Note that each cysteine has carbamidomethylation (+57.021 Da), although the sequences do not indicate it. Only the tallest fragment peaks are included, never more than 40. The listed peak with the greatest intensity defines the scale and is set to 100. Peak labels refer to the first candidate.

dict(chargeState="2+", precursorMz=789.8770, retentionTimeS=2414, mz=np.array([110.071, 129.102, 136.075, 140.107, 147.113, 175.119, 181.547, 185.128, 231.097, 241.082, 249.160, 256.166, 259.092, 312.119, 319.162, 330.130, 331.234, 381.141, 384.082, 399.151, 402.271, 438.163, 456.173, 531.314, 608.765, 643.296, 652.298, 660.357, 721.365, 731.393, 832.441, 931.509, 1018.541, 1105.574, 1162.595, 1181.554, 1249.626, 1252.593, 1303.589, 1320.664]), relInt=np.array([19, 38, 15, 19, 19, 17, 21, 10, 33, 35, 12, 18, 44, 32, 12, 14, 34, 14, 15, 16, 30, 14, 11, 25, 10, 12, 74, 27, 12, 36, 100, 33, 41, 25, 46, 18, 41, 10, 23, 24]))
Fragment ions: y(1)-H2O = 129.102, y(1) = 147.113, a(2) = 231.097, b(2)-H2O = 241.082, internal-AK[+56.0262] = 256.166, b(2) = 259.092, b(3)-H2O = 312.119, b(3) = 330.130, y(2) = 331.234, b(4)-H2O = 399.151, y(3) = 402.271, b(5)-H2O = 456.173, y(4) = 531.314, y(5) = 660.357, y(6) = 731.393, y(7) = 832.441, y(8) = 931.509, y(9) = 1018.541, y(10) = 1105.574, y(11) = 1162.595, y(12) = 1249.626, y(13) = 1320.664
Match: EEASGSSVTAEEAK[+56.0262]K, probability 90%
Mods: propionylation on K14; Calculated mass: 1577.7421 Da; Precursor error: -1.7 ppm; Intensity explained: 69%; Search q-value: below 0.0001; Organism: Homo sapiens; Neutral mass: 1577.739 Da; Order taken from the database: none

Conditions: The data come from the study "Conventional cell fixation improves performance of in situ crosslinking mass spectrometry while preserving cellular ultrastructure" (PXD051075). Organisms in this study: Escherichia coli and Homo sapiens. The sample: strain: A549; material: cells; treatment: no fixation; dose: 1 mM labeling reagent; time: 30 min labeling; medium: Ham's F-12K with 10% FBS. Protease: trypsin. Precursors were fragmented using HCD; instrument: Orbitrap Eclipse.